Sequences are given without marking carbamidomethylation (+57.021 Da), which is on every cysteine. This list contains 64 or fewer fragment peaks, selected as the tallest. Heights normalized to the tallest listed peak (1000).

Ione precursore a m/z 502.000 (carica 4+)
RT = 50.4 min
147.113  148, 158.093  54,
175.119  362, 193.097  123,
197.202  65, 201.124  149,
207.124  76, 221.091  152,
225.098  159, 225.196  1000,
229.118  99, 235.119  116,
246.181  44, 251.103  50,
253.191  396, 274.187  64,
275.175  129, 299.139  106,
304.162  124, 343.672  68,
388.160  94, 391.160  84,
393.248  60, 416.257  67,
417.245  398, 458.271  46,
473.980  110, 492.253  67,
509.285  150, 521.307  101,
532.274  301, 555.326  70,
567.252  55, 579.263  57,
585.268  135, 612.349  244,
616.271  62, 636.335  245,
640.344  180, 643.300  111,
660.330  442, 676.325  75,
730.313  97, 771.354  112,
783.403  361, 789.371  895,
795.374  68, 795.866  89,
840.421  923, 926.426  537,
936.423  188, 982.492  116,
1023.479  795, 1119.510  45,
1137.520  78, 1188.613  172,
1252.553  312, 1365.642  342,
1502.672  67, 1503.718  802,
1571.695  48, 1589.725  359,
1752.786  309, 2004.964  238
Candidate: (+26)-ILYSHLDNPHEQDIER (0.85); something else (0.15)
PTMs: an acetaldehyde adduct on the N-terminus
Theoretical neutral mass: 2003.9701 Da
Bonds covered: 14 of 15
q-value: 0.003
Organism: Sordaria macrospora
Observed mass: 2003.971 Da
Stretches of unproven order: I1-L2
Explained peaks: 225.20 a2, 789.37 y6, 1023.48 y8, 926.43 y7, 660.33 y5, 417.25 y3, 253.19 b2, 175.12 y1, 1589.73 y13, 1365.64 y11, 1252.55 y10, 1752.79 y14, 532.27 y4, 612.35 a5, 2004.96 precursor, 640.34 b5, 225.10 int SH, 201.12 int LD-CO, 304.16 y2, 235.12 int PH, 982.49 b8, 771.35 y6-H2O, 643.30 y5-NH3, 229.12 int LD, 388.16 int YSH, 1137.52 y9, 207.12 int PH-CO, 795.37 y13++, 416.26 b3, 1502.67 y12, 158.09 y1-NH3, 251.10 int YS, 1571.70 b13-NH3, 1119.51 y9-H2O

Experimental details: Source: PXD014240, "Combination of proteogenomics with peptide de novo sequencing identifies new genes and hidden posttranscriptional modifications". The biological material was derived from Sordaria macrospora. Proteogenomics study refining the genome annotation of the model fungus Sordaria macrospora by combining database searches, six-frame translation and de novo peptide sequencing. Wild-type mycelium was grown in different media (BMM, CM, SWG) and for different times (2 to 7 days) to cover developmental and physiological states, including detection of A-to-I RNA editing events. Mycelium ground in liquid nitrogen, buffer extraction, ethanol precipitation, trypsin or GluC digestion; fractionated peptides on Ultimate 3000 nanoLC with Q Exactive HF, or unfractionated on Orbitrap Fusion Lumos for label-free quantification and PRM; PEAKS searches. Conditions of this sample: strain: R19027 (wild type); genotype: wild type; genome: PRJNA391581; material: mycelium; time: 7 days; medium: BMM liquid medium; method: trypsin digestion, pH 8. Protease for the digest: trypsin.